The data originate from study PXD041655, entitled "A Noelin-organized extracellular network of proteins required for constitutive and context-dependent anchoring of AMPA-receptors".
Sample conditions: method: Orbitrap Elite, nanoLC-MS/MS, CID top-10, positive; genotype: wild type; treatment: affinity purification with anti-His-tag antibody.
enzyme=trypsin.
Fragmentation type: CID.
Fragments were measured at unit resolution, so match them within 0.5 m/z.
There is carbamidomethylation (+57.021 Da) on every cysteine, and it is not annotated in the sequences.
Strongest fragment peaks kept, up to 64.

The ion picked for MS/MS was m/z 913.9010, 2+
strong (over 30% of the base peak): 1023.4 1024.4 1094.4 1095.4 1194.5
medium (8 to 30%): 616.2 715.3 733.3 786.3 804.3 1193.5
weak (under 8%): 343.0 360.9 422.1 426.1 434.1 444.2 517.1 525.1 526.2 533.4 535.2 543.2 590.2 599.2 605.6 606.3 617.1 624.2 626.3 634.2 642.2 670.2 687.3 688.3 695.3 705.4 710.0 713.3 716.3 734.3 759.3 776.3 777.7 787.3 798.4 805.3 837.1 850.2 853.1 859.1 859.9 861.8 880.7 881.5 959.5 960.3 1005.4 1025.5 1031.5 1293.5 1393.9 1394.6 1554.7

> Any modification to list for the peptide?
Yes: oxidation on M12.

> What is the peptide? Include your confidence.
CICTVVAPQQTM[+15.9949]CSR
Probability correct: 0.99

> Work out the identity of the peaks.
m/z 422.1: y3
m/z 434.1: b3
m/z 517.1: b4-H2O
m/z 535.2: b4
m/z 606.3: a5
m/z 616.2: b5-H2O
m/z 617.1: b5-H2O iso1
m/z 634.2: b5
m/z 670.2: y5
m/z 705.4: a6
m/z 715.3: b6-H2O
m/z 733.3: b6
m/z 734.3: b6 iso1
m/z 776.3: a7
m/z 786.3: b7-H2O
m/z 787.3: b7-H2O iso1
m/z 798.4: y6
m/z 804.3: b7
m/z 805.3: b7 iso1
m/z 1005.4: y8-H2O
m/z 1023.4: y8
m/z 1094.4: y9
m/z 1193.5: y10

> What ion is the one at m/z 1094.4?
m/z 1094.4 is y9: the last 9 residues (APQQTMCSR), charge 1+.

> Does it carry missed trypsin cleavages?
It has none.

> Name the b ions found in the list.
b3, b4, b5, b6 and b7.

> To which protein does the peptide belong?
Noelin (Olfm1, O88998, Mus musculus), residues 73 to 87; number of other genes with the same peptide: 1.